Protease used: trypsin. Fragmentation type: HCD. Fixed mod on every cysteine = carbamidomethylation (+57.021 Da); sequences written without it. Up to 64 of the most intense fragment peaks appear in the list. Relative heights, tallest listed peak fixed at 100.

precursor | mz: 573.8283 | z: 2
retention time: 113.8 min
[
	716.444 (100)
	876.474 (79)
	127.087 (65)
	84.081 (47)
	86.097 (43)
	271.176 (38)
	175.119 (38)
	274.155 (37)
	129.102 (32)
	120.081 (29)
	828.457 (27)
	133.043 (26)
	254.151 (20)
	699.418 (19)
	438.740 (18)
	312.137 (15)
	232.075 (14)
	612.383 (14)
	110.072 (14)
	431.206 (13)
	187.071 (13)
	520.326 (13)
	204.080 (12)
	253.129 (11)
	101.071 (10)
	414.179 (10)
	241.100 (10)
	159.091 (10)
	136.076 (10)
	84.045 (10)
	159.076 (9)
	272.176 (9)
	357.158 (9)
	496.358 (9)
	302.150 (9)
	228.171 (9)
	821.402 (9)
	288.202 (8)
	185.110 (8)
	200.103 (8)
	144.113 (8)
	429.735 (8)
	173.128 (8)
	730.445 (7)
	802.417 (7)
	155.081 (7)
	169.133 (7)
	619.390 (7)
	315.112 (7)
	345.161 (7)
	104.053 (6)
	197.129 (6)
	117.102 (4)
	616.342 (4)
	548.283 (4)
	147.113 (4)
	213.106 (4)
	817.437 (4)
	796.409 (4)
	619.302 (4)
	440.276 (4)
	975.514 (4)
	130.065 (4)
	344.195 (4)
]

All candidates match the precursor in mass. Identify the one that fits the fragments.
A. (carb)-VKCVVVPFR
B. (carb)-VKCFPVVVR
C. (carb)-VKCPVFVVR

C, namely (carb)-VKCPVFVVR. Matched b and y ions: 6 for A, 6 for B and 8 for C.

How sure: high
Peak annotations:
  175.119 y1
  520.326 y4
  619.390 y5
  716.444 y6
  876.474 y7
  438.740 y7(2+)
  271.176 b2
  431.206 b3
  699.418 y6-17
  254.151 b2-17
  414.179 b3-17
  344.195 int(PVF)
  357.158 int(CPV)
  84.081 imm K-17
  120.081 imm F
  133.043 imm C(cam)